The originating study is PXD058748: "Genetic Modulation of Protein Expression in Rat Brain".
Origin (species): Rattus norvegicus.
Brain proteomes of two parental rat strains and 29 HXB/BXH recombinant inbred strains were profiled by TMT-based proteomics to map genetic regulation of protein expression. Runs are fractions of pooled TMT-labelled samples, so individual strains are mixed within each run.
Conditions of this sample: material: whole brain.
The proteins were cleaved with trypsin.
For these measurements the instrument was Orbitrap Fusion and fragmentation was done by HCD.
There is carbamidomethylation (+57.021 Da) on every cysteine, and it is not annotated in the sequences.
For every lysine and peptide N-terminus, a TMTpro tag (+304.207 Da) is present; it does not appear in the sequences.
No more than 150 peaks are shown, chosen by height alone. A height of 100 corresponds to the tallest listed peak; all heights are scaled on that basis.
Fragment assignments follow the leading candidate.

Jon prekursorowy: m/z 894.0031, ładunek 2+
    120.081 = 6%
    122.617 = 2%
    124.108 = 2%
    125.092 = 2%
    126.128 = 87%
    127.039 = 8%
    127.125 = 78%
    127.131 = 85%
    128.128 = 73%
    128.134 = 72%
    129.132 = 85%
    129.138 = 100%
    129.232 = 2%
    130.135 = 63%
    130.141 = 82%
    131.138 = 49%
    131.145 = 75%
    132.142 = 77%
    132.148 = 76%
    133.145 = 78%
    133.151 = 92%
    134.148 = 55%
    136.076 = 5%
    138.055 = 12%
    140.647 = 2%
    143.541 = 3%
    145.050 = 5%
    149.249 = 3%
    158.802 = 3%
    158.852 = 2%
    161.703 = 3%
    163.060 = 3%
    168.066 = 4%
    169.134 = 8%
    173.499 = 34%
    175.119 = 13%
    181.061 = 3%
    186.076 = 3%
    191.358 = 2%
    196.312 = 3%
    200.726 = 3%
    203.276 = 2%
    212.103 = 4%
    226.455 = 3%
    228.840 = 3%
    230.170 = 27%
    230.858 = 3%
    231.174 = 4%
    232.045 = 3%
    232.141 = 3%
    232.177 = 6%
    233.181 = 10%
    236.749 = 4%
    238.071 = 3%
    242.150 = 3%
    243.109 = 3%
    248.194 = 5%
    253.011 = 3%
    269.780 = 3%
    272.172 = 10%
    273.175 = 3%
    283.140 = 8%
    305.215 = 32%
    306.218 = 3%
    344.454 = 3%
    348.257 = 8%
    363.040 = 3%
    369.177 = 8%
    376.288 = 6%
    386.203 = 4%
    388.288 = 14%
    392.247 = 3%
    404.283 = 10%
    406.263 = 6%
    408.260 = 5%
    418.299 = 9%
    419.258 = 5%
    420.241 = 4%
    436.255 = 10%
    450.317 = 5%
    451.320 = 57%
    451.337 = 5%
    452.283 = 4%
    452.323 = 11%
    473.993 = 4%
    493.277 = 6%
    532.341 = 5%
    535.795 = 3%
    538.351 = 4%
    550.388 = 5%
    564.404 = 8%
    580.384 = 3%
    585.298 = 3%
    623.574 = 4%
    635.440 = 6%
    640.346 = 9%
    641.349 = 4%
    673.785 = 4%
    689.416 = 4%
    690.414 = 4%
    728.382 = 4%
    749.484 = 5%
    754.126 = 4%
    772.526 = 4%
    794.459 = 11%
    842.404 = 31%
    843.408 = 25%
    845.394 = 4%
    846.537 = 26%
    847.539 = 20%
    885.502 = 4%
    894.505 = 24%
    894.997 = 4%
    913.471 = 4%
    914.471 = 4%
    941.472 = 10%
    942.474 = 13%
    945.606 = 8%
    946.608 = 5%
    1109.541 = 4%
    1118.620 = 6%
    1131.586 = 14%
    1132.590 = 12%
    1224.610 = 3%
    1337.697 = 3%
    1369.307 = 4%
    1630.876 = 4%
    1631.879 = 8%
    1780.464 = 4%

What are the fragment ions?
451.32 y1; 564.40 y2; 635.44 y3; 749.48 y4; 846.54 y5; 945.61 y6; 436.26 b1; 493.28 b2; 640.35 b3; 842.40 b5; 941.47 b6; 408.26 a1; 913.47 a6; 283.14 internal PNA; 120.08 immonium F; 305.22 tag ion; 126.13 tag reporter; 127.13 tag reporter; 127.13 tag reporter; 128.13 tag reporter; 128.13 tag reporter; 129.13 tag reporter; 129.14 tag reporter; 130.14 tag reporter; 130.14 tag reporter; 131.14 tag reporter; 131.15 tag reporter; 132.14 tag reporter; 132.15 tag reporter; 133.15 tag reporter; 133.15 tag reporter; 134.15 tag reporter; 306.22 tag ion isotope; 452.32 y1 isotope; 641.35 b3 isotope; 843.41 b5 isotope; 847.54 y5 isotope; 914.47 a6 isotope; 946.61 y6 isotope

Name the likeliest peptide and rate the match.
MGFSDVPNAIK (very strong, 99%)

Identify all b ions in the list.
b1, b2, b3, b5 and b6.